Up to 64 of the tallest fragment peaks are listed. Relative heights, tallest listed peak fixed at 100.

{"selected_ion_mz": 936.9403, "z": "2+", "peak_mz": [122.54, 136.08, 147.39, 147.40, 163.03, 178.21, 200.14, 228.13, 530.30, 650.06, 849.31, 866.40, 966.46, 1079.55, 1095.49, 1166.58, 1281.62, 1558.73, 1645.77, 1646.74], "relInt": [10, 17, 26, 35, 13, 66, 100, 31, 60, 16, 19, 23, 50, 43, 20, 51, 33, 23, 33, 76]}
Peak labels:
530.30,y4
966.46,y8
1079.55,y9 +L
1166.58,y10 +S
228.13,b2 +NI
200.14,a2
136.08,imm. Y
Best hit: NISGGYN[Deamidated]SLTGYDNQIR
Probability correct: 0.90
Mass error: +0.6 ppm; Matched intensity: 47%; Backbone bonds with an ion: 5 of 16; Measured neutral mass: 1871.866 Da

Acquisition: The study covers Spodoptera frugiperda and Trichoplusia ni. Recorded for this sample: strain: High Five; material: cells; extract: tryptic peptides, high pH reversed-phase prefractionated; method: MaxQuant Andromeda peak list, HCD FTMS. Digestion protease: trypsin. Multiply charged fragments may be listed at their singly charged m/z, since the data were charge-deconvoluted.